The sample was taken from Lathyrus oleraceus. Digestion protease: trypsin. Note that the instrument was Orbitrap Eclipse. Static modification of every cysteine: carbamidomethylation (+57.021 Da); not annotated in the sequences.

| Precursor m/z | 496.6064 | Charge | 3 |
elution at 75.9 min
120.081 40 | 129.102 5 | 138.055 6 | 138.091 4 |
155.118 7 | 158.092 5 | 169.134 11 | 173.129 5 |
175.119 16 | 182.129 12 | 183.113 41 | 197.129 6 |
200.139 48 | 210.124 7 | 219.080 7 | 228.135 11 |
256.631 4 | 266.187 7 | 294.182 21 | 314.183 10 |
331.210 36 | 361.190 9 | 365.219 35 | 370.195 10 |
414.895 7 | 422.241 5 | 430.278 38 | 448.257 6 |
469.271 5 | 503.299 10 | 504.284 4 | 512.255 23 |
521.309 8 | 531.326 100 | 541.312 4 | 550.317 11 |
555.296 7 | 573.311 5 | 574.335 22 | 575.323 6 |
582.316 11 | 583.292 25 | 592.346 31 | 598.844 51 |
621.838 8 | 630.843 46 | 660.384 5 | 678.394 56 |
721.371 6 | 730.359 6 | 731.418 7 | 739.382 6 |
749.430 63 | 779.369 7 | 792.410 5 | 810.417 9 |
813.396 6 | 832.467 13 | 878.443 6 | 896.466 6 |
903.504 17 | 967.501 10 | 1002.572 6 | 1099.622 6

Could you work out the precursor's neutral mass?
The neutral mass is 1486.797 Da, from (m/z − 1.00728) × 3.

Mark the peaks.
175.12 (y1), 331.21 (y3), 430.28 (y4), 531.33 (y5), 678.39 (y6), 749.43 (y7), 896.47 (y8), 967.50 (y9), 582.32 (y11²⁺), 630.84 (y12²⁺), 228.14 (b2), 422.24 (b4), 521.31 (b5), 592.35 (b6), 739.38 (b7), 810.42 (b8), 158.09 (y1-NH3), 314.18 (y3-NH3), 660.38 (y6-H2O), 731.42 (y7-H2O), 832.47 (y8-CH4SO), 903.50 (y9-CH4SO), 1002.57 (y10-CH4SO), 1099.62 (y11-CH4SO), 550.32 (y11-CH4SO²⁺), 573.31 (y11-H2O²⁺), 598.84 (y12-CH4SO²⁺), 621.84 (y12-H2O²⁺), 210.12 (b2-H2O), 503.30 (b5-H2O), 504.28 (b5-NH3), 574.34 (b6-H2O), 575.32 (b6-NH3), 721.37 (b7-H2O), 792.41 (b8-H2O), 200.14 (a2), 169.13 (internal VP-CO), 197.13 (internal VP), 219.08 (internal AM[Oxidation]), 294.18 (internal VPP), 365.22 (internal PPVA), 512.26 (internal PPVAM[Oxidation]), 583.29 (internal PPVAM[Oxidation]A), 120.08 (immonium F)

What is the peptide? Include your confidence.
{"QVPPVAM[Oxidation]AFTVGVR": "almost certain, 99%"}

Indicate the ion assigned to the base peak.
The m/z 531.326 peak is y5, meaning the last 5 residues (TVGVR), charge 1+.